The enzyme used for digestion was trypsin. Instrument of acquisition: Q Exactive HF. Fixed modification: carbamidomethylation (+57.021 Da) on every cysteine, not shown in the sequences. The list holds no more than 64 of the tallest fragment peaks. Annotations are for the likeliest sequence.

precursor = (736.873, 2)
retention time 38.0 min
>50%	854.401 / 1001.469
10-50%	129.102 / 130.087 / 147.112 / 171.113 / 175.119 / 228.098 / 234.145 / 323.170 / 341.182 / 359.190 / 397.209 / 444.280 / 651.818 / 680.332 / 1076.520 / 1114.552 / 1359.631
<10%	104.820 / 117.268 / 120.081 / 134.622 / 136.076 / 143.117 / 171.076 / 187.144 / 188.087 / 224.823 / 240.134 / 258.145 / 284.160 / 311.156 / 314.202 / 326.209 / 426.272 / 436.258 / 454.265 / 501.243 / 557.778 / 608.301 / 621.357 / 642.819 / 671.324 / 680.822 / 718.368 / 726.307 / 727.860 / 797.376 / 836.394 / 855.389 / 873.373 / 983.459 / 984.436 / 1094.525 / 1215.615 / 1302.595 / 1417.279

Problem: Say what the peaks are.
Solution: 147.112 is y_1+; 234.145 is y_2+; 397.209 is y_3+; 797.376 is y_6+; 854.401 is y_7+; 1001.469 is y_8+; 501.243 is y_8++; 1114.552 is y_9+; 557.778 is y_9++; 1215.615 is y_10+; 608.301 is y_10++; 651.818 is y_11++; 680.332 is y_12++; 171.113 is b_2+; 258.145 is b_3+; 359.190 is b_4+; 1076.520 is b_10+; 129.102 is y_1-H2O+; 130.087 is y_1-NH3+; 836.394 is y_7-H2O+; 983.459 is y_8-H2O+; 984.436 is y_8-NH3+; 642.819 is y_11-H2O++; 671.324 is y_12-H2O++; 240.134 is b_3-H2O+; 341.182 is b_4-H2O+; 454.265 is b_5-H2O+; 143.117 is a_2+; 727.860 is precursor-H2O++; 120.081 is imm. F; 136.076 is imm. Y

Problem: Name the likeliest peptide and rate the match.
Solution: IGSTIFGERDYSK (confidence 0.99)

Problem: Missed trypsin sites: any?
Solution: The sequence shows 1: after R9.

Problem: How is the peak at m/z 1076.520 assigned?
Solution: m/z 1076.520 corresponds to b_10+, i.e. the first 10 residues (IGSTIFGERD), charge 1+.